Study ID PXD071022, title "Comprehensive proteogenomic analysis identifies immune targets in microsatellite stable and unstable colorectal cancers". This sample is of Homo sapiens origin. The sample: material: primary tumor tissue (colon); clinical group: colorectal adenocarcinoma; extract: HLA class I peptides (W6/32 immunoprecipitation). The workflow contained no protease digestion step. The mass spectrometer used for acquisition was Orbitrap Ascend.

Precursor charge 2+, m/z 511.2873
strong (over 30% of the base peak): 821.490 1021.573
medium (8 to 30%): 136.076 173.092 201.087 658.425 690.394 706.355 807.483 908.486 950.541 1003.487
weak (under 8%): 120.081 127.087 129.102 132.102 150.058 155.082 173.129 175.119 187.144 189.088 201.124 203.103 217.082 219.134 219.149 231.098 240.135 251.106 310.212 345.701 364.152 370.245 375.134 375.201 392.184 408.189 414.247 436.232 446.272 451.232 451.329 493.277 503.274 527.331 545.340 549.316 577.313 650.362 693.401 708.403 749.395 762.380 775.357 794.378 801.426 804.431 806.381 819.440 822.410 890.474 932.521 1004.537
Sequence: AEYLREKL
Posterior probability: 0.99
Calculated mass: 1020.5604 Da
Matched intensity: 53%
Organism: Homo sapiens
Stretches of unproven order: R5-E6
What each peak is: y1 = 132.102, y4 = 545.340, y5 = 658.425, y6 = 821.490, y7 = 950.541, b2 = 201.087, b3 = 364.152, b6 = 762.380, b7 = 890.474, y4-H2O = 527.331, y7-H2O = 932.521, a2 = 173.092, p = 1021.573, internal-REK = 414.247, imm Y = 136.076